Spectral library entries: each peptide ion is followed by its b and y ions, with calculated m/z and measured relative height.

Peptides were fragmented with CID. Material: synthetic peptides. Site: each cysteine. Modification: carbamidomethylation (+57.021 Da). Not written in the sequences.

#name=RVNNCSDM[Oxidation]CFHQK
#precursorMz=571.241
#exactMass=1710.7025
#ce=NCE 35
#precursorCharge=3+
mz  abundance  Annotation
206.619  2  y(3)++
242.635  80  b(4)++
256.177  79  b(2)
275.171  181  y(2)
280.153  62  y(4)++
322.650  76  b(5)++
360.168  71  y(5)++
366.166  50  b(6)++
370.220  183  b(3)
412.230  262  y(3)
423.680  79  b(7)++
433.686  457  y(6)++
484.263  276  b(4)
491.199  173  y(7)++
534.716  460  y(8)++
559.299  491  y(4)
577.213  14  b(9)++
614.731  56  y(9)++
644.293  181  b(5)
650.747  55  b(10)++
671.752  55  y(10)++
719.276  999  b(11)++
719.329  999  y(5)
728.774  65  y(11)++
731.325  171  b(6)
778.308  22  y(12)++
783.306  606  b(12)++
846.352  588  b(7)
866.365  102  y(6)
981.392  164  y(7)
993.388  68  b(8)
1068.424  68  y(8)
1153.418  38  b(9)
1228.454  2  y(9)
1300.487  41  b(10)

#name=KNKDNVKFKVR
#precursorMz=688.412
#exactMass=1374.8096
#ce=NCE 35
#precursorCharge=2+
mz  abundance  Annotation
243.145  59  b(2)
274.187  30  y(2)
371.240  33  b(3)
402.282  98  y(3)
486.267  94  b(4)
503.296  34  y(8)++
549.351  200  y(4)
551.822  19  b(9)++
567.343  84  y(9)++
600.310  22  b(5)
601.356  12  b(10)++
624.365  999  y(10)++
677.446  206  y(5)
699.378  60  b(6)
776.514  79  y(6)
827.473  63  b(7)
890.557  543  y(7)
974.542  45  b(8)
1005.584  431  y(8)
1102.637  41  b(9)
1133.679  205  y(9)
1201.705  20  b(10)
1247.722  40  y(10)

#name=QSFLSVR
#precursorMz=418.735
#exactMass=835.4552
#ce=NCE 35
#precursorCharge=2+
mz  abundance  Annotation
175.119  118  y(1)
216.098  43  b(2)
237.655  2  y(4)++
274.187  228  y(2)
311.190  63  y(5)++
354.706  15  y(6)++
361.219  999  y(3)
363.166  70  b(3)
474.303  174  y(4)
476.250  14  b(4)
563.282  4  b(5)
621.372  130  y(5)
662.351  3  b(6)
708.404  21  y(6)

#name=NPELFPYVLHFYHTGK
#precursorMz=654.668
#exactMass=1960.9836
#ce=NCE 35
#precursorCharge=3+
mz  abundance  Annotation
204.134  1  y(2)
212.103  42  b(2)
303.156  1  y(5)++
305.182  16  y(3)
341.146  81  b(3)
442.241  14  y(4)
445.219  31  y(7)++
454.230  120  b(4)
501.761  29  y(8)++
551.296  20  y(9)++
601.298  46  b(5)
605.304  62  y(5)
605.816  62  b(10)++
632.827  32  y(10)++
681.354  811  y(11)++
698.351  2  b(6)
752.373  50  y(6)
754.888  999  y(12)++
760.882  5  b(12)++
811.430  759  y(13)++
861.414  9  b(7)
875.951  337  y(14)++
879.936  11  b(14)++
889.432  37  y(7)
908.446  18  b(15)++
960.483  12  b(8)
1002.516  15  y(8)
1073.567  7  b(9)
1101.584  4  y(9)
1264.647  1  y(10)
1357.694  1  b(11)
1361.700  2  y(11)
1520.757  1  b(12)

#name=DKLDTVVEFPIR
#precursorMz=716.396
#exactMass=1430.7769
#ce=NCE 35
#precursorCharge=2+
mz  abundance  Annotation
244.129  80  b(2)
288.203  7  y(2)
357.213  161  b(3)
385.256  249  y(3)
386.216  42  b(7)++
430.255  1  y(7)++
450.737  2  b(8)++
472.240  259  b(4)
524.271  4  b(9)++
532.324  648  y(4)
538.293  18  y(9)++
573.288  92  b(5)
594.835  2  y(10)++
629.340  5  b(11)++
658.882  367  y(11)++
661.367  460  y(5)
672.356  389  b(6)
760.435  999  y(6)
771.425  186  b(7)
859.504  378  y(7)
900.467  278  b(8)
960.551  502  y(8)
1047.536  157  b(9)
1075.578  690  y(9)
1144.589  7  b(10)
1188.662  535  y(10)
1257.672  42  b(11)

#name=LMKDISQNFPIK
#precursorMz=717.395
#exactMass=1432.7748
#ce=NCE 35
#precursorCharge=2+
mz  abundance  Annotation
245.132  25  b(2)
260.197  33  y(2)
357.250  285  y(3)
373.227  34  b(3)
373.713  4  y(6)++
417.229  8  y(7)++
465.739  6  b(8)++
488.254  230  b(4)
504.318  123  y(4)
531.285  10  y(9)++
539.273  20  b(9)++
587.800  62  b(10)++
595.332  999  y(10)++
601.338  285  b(5)
618.361  124  y(5)
644.342  28  b(11)++
660.853  337  y(11)++
688.370  87  b(6)
746.420  102  y(6)
816.428  87  b(7)
833.452  801  y(7)
930.471  81  b(8)
946.536  427  y(8)
1061.563  785  y(9)
1077.540  302  b(9)
1174.593  16  b(10)
1189.658  217  y(10)
1287.677  130  b(11)
1320.698  5  y(11)

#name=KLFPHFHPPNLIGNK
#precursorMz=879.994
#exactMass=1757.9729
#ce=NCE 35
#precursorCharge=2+
mz  abundance  Annotation
261.156  12  y(2)
318.177  73  y(3)
378.224  8  y(7)++
389.255  58  b(3)
431.261  41  y(4)
454.250  10  b(7)++
486.307  11  b(4)
495.280  12  y(9)++
544.345  31  y(5)
551.303  16  b(9)++
608.325  25  b(10)++
623.366  53  b(5)
637.344  140  y(11)++
658.388  17  y(6)
664.867  47  b(11)++
685.870  215  y(12)++
721.409  138  b(12)++
749.919  55  b(13)++
755.441  76  y(7)
759.404  194  y(13)++
770.435  166  b(6)
806.941  297  b(14)++
815.946  410  y(14)++
852.494  999  y(8)
907.494  625  b(7)
989.553  223  y(9)
1004.547  33  b(8)
1101.599  14  b(9)
1136.621  106  y(10)
1215.642  33  b(10)
1273.680  35  y(11)
1328.726  43  b(11)
1370.733  325  y(12)
1441.810  142  b(12)
1498.832  28  b(13)
1517.801  18  y(13)
1612.875  13  b(14)
1630.885  3  y(14)